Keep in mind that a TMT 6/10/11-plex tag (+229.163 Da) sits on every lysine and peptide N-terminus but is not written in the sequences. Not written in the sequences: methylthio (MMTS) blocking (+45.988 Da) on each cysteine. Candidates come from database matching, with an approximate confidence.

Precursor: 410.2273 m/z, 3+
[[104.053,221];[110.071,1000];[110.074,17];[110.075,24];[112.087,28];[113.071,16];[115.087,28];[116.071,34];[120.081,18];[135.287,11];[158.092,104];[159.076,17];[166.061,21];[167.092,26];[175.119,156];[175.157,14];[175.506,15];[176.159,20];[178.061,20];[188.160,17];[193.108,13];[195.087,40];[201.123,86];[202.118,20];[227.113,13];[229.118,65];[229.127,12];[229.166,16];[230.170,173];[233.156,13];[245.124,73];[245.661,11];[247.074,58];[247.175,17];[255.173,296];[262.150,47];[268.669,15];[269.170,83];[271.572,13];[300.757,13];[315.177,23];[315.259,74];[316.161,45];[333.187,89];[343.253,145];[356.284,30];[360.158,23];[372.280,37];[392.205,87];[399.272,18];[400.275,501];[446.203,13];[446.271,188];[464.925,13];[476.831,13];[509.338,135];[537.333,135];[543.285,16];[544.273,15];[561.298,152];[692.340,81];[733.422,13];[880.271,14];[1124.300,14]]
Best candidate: LGHMDLASR
Assignment confidence: very strong, 99%
Lower-ranked matches: nothing close
Mods: only the fixed ones; Elemental formula: C49[13C]4H90N15[15N]O15S; Calculated monoisotopic mass: 1227.6597 Da; Intensity explained: 82%; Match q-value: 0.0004; Protein: Leucyl-cystinyl aminopeptidase (LNPEP, G1SFU4); Order taken from the database: none
Peak labels:
Imm-M	104.053
Imm-H	110.071
Imm-R-NH3	112.087
y1-NH3	158.092
int AS	159.076
int GH-CO	167.092
y1	175.119
int GH	195.087
int DL-CO	201.123
int DL	229.118
whole tag	230.170
y2-NH3	245.124
int MD	247.074
y2	262.150
b3²⁺	269.170
y3-H2O	315.177
a1	315.259
y3-NH3	316.161
y3	333.187
b1	343.253
int MDL	360.158
a2	372.280
b5²⁺	392.205
b2	400.275
y4	446.271
a3	509.338
b3	537.333
y5-H2O	543.285
y5-NH3	544.273
y5	561.298
y6	692.340

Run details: Derived from Oryctolagus cuniculus. The protease here was trypsin. Fragment spectra were generated by HCD and measured on Q Exactive.